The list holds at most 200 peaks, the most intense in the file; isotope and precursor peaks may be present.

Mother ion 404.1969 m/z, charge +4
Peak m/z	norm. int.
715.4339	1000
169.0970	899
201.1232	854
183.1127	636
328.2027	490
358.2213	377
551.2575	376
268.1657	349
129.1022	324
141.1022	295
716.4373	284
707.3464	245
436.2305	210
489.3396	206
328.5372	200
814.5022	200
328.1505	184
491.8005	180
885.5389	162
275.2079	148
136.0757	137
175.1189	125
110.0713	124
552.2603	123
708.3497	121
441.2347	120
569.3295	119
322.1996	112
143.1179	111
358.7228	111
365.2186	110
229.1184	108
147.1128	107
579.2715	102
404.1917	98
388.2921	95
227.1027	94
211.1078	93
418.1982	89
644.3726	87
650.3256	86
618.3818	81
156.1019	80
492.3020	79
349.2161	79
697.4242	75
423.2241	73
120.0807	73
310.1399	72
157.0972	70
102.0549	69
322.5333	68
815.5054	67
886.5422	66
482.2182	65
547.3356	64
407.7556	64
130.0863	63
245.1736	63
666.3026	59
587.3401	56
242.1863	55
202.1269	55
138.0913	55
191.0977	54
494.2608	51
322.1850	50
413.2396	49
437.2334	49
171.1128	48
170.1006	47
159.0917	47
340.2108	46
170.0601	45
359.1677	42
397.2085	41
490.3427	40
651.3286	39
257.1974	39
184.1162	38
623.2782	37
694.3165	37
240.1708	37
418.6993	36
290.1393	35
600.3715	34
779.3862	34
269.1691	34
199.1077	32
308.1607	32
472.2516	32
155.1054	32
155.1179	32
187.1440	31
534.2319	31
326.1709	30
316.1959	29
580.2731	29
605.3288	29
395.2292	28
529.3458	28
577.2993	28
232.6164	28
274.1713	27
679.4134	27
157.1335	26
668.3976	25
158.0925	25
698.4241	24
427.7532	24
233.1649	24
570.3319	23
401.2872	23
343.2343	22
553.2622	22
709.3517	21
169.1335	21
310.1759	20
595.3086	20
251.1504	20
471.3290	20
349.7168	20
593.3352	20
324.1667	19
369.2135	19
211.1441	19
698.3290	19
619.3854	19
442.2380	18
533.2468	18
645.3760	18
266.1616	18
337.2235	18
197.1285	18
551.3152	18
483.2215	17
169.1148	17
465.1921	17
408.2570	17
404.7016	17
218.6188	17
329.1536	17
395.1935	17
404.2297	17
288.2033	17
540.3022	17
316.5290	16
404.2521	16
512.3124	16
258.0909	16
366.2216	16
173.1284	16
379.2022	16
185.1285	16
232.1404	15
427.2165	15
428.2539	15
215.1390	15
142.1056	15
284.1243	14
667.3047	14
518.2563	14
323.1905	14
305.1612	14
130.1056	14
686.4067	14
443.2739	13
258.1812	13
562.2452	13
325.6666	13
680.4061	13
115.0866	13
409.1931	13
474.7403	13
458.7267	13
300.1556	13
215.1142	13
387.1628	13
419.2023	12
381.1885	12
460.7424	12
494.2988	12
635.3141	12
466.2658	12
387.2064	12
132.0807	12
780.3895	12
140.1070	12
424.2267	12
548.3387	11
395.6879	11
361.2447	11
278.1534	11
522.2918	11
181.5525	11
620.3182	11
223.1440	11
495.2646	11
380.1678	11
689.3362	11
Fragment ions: y1 +R = 175.12, y2 +F = 322.19, y3 +C[Carbamidomethyl] = 482.22, y4 +P = 579.27, y4^2+ = 290.14, y5 +S = 666.30, y6 +L = 779.39, y7^2+ +H = 458.73, b2 +HK = 266.16, b3 +N[Deamidated] = 381.19, b3^2+ = 191.10, b6 +MSV = 698.33, b7^2+ +H = 418.20, b8^2+ +L = 474.74, b9^2+ +S = 518.26, y1-NH3 = 158.09, y2-NH3 = 305.16, y3-NH3 = 465.19, y4-NH3 = 562.25, b7-H2O^2+ = 409.19, H immonium = 110.07, F immonium = 120.08, y2 13C = 323.19, b7^2+ 13C = 418.70, b7^2+ 13C2 = 419.20, y3 13C = 483.22, y4 13C = 580.27, y5 13C = 667.30, y6 13C = 780.39
Call: HKN[Deamidated]MSVHLSPC[Carbamidomethyl]FR, leaning, 70%
Neutral mass: 1612.758 Da

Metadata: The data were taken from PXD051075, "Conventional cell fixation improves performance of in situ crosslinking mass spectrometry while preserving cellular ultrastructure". Organisms in this study: Escherichia coli and Homo sapiens. The sample: strain: A549; material: cells; treatment: no fixation; dose: 1 mM labeling reagent; time: 30 min labeling; medium: Ham's F-12K with 10% FBS. Proteins were digested with trypsin. The instrument was Orbitrap Eclipse, and the fragmentation method was HCD.